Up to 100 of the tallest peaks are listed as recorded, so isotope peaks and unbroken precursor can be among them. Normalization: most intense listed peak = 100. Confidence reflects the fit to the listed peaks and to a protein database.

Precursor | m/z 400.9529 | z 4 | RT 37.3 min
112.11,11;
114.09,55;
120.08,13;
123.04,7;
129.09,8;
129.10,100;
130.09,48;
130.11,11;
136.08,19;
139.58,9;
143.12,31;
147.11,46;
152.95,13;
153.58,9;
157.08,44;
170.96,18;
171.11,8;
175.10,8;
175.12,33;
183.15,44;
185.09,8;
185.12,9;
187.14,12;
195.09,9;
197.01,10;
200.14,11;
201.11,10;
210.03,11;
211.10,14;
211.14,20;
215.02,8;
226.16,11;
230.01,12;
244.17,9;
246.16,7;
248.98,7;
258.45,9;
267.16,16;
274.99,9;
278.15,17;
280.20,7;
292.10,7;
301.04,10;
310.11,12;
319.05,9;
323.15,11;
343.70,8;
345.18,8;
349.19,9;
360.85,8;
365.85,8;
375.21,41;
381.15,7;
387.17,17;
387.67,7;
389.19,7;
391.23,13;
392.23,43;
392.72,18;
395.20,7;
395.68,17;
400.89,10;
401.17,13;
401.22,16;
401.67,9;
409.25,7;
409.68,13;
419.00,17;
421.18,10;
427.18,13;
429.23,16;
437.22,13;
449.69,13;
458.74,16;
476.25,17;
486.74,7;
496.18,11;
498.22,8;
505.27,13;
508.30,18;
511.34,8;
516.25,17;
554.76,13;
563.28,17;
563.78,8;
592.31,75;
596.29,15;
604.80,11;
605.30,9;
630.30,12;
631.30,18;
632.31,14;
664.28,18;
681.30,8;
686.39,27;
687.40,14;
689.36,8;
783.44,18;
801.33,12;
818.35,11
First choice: KGHDAGDHPPITPMK
Conf.: near certain
PTMs: none
Mass error: -0.2 ppm
Share of listed intensity explained: 38%
Cleavages seen: 7 of 14
From protein: DNA topoisomerase 3-beta-1 (Top3b, Q9Z321)
Organism: Mus musculus
Observed mass: 1599.782 Da
Assigned peaks:
  147.11 y1
  278.15 y2
  375.21 y3
  476.25 y4
  686.39 y6
  343.70 y6++
  783.44 y7
  392.23 y7++
  681.30 b7
  818.35 b8
  409.68 b8++
  563.28 b11++
  129.10 y1-H2O
  130.09 y1-NH3
  631.30 y12-NH3++
  153.58 b3-NH3++
  421.18 b4-NH3
  211.10 b4-NH3++
  664.28 b7-NH3
  801.33 b8-NH3
  449.69 b9-NH3++
  498.22 b10-NH3++
  554.76 b11-NH3++
  604.80 b12-H2O++
  310.11 int. GHD
  381.15 int. GHDA
  409.25 int. PPIT
  130.11 y1-H2O 13C
  563.78 b11++ 13C
  605.30 b12-H2O++ 13C
  687.40 y6 13C

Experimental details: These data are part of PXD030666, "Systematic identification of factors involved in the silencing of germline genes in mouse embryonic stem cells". The material is from Mus musculus. The sample: material: embryonic stem cells; genotype: Usp7 knockout; treatment: anti-USP7 immunoprecipitation; extract: USP7 immunoprecipitate. Proteins were cut into peptides with trypsin. Recorded on Q Exactive Plus.